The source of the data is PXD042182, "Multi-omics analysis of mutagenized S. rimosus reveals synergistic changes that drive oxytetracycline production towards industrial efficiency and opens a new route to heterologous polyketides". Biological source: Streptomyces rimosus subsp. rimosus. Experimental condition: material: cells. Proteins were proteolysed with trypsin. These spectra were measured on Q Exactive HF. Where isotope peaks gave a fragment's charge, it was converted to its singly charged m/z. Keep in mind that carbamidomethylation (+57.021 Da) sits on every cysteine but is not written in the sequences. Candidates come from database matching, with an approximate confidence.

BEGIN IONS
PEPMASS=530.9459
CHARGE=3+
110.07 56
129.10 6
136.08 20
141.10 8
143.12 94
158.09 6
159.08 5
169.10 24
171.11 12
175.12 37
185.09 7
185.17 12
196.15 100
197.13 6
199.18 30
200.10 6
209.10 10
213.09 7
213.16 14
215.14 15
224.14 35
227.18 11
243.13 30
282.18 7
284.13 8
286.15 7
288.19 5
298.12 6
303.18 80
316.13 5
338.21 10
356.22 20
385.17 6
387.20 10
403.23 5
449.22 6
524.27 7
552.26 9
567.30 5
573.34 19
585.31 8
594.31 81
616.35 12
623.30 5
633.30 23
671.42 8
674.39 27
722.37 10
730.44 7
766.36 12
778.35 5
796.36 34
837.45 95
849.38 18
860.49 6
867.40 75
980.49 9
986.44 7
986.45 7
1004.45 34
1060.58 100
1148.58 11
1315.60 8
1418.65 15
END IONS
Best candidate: LLTDPAITGDPANHR, very high
Chemical formula: C68H111N21O23
Backbone bonds with an ion: 7 of 14
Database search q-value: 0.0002
Protein: Multidrug resistance protein 3 (bmr1, A0ABY3YSV2)
Protein positions: 457-471
Protein's organism: Streptomyces rimosus
Neutral mass: 1589.816 Da
Stretches of unproven order: T3-D4, P5-A6, G9-D10, P11-H14
Annotation:
| m/z | ion |
|---|---|
| 594.31 | y(5) |
| 867.40 | y(8) |
| 110.07 | H immonium |
| 175.12 | y(1) |
| 199.18 | a(2) |
| 766.36 | y(7) |
| 227.18 | b(2) |
| 1148.58 | y(11) |
| 980.49 | y(9) |
| 284.13 | internal-DPA |
| 282.18 | internal-PAI |
| 385.17 | internal-TDPA |
| 158.09 | y(1)-NH3 |
| 623.30 | y(12)-H2O^2 |